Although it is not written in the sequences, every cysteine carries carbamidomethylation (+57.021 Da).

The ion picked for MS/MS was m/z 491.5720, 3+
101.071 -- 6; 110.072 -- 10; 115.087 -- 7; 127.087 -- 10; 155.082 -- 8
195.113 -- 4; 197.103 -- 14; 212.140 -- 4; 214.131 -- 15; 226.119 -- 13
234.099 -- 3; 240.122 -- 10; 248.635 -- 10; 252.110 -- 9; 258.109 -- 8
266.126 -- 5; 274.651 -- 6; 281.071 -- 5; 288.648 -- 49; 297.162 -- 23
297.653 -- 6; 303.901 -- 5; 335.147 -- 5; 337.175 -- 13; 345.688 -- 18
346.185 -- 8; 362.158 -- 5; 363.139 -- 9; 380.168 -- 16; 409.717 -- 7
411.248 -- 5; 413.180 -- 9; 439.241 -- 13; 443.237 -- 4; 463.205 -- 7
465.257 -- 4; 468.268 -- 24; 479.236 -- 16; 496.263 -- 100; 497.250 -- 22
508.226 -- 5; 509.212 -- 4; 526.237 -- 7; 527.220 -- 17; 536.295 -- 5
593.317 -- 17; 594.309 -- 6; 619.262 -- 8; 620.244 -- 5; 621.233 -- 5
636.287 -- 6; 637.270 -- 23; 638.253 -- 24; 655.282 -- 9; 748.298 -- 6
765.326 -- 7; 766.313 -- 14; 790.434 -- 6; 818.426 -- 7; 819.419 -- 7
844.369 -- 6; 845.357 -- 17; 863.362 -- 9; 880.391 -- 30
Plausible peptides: {"GRPQGPPQQGGHQQ(deam)": "low", "GRPQGPPQQGGHQ(deam)Q": "low", "GRPQGPPQQ(deam)GGHQQ": "very low"}
Neutral mass: 1471.694 Da
Peaks accounted for, taking the likeliest candidate: 101.071 is imm(Q), 110.072 is imm(H), 127.087 is GP-CO internal, 155.082 is GP internal, 195.113 is PP internal, 197.103 is b2-NH3, 214.131 is b2, 226.119 is PQ internal, 240.122 is b5-NH3++, 248.635 is b5++, 252.110 is GGH internal, 258.109 is y2-H2O, 266.126 is HQ internal, 288.648 is b6-NH3++, 297.162 is b6++, 337.175 is b7-NH3++, 345.688 is b7++, 380.168 is QGGH internal, 409.717 is b8++, 411.248 is a4, 413.180 is y3, 439.241 is b4, 468.268 is a5, 479.236 is b5-NH3, 496.263 is b5, 527.220 is y5, 593.317 is b6, 638.253 is y6-NH3, 655.282 is y6, 766.313 is y7-NH3, 790.434 is a8, 818.426 is b8, 863.362 is y8-NH3, 880.391 is y8

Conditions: The sample analysed here came from Homo sapiens. The study compares the metaproteome (human and bacterial proteins) of chewing-stimulated saliva from patients with periodontitis, patients with dental caries and orally healthy individuals, with 10 subjects per group. Each saliva sample was analysed once by shotgun proteomics. The sample: material: stimulated saliva; extract: LysC and trypsin digest; method: nano-LC C18 reversed phase, Q Exactive HF, top12 DDA HCD. Dissociation method: HCD.